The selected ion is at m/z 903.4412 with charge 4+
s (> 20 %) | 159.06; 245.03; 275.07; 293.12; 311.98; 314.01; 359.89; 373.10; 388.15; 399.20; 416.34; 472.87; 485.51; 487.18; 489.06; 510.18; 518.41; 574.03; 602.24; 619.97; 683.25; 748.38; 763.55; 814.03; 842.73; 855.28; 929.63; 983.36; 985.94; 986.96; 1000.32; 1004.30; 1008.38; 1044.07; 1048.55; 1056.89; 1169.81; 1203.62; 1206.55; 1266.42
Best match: (cam)-C(cam)GLVPVLAENYENEGTGC(cam)TDTPEKGYLAVAVVK [40%]
Peak identities:
b_2+	275.07
b_3+	388.15
y_4-NH3+ or b_7++	399.20
y_4+	416.34
b_4+	487.18
b_6+	683.25
y_19++	983.36
y_22++ or b_21++	1169.81

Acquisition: The proteins were cleaved with trypsin. Dissociation method: HCD. Fragments were measured at unit resolution, so match them within 0.5 m/z.